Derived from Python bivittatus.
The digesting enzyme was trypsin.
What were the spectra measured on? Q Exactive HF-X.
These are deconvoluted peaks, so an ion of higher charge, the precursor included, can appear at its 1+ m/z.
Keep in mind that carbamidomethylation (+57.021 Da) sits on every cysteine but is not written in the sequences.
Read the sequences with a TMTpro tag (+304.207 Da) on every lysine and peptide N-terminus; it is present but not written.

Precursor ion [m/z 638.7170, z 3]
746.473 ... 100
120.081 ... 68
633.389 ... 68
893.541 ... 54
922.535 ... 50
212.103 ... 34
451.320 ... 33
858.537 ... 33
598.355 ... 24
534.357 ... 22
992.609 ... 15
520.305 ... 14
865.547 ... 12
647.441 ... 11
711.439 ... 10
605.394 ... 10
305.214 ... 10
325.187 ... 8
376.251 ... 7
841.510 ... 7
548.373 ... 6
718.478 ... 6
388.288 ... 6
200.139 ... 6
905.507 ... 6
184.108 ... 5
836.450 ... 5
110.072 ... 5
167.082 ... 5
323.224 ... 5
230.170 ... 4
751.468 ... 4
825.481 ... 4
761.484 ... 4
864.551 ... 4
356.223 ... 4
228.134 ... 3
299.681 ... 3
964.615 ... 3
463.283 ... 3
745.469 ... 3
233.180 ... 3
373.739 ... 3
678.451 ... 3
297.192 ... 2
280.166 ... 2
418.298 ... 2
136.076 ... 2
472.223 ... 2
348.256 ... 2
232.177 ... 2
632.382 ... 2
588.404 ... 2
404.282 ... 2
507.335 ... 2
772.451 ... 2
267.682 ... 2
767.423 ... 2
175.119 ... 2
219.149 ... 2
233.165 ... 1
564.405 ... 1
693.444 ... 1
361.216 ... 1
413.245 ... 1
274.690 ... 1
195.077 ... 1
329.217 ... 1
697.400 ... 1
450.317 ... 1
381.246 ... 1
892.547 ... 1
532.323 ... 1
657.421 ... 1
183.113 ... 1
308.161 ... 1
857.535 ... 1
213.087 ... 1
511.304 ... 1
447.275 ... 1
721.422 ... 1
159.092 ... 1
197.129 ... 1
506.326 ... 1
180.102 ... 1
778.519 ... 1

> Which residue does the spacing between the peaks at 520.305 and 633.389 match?
Spacing 113.084 -> leucine or isoleucine (L/I), residue mass 113.084.

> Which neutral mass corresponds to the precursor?
Evaluating 3 × (m/z − 1.00728) gives 1913.129 Da.

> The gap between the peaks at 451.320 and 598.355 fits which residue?
The gap is 147.035, which matches methionine (M) with oxidation, residue mass 147.035.

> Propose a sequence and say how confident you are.
ASGLLFVPNIM(+15.99)K - high, 99%

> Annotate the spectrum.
[(120.081, "immonium F"), (184.108, "int. PN-CO"), (197.129, "int. VP"), (200.139, "int. NI-CO"), (212.103, "int. PN"), (228.134, "int. NI"), (267.682, "y2-CH4SO++"), (299.681, "y2++"), (305.214, "cleaved tag"), (325.187, "int. PNI"), (348.256, "a1"), (356.223, "y3++"), (376.251, "b1"), (381.246, "y4-CH4SO++"), (413.245, "y4++"), (451.320, "y1"), (463.283, "b2"), (472.223, "int. PNIM(+15.99)"), (511.304, "y6++"), (520.305, "b3"), (534.357, "y2-CH4SO"), (598.355, "y2"), (605.394, "a4"), (633.389, "b4"), (647.441, "y3-CH4SO"), (711.439, "y3"), (718.478, "a5"), (746.473, "b5"), (761.484, "y4-CH4SO"), (825.481, "y4"), (858.537, "y5-CH4SO"), (865.547, "a6"), (893.541, "b6"), (905.507, "y5-NH3"), (922.535, "y5"), (964.615, "a7"), (992.609, "b7")]

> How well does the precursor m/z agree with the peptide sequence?
m/z calculated: 638.7175. Resulting error: -0.7 ppm.

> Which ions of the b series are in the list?
b1, b2, b3, b4, b5, b6 and b7.

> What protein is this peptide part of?
LOW QUALITY PROTEIN: endonuclease G, mitochondrial (ENDOG, A0A9F5N2K2), residues 237 to 248.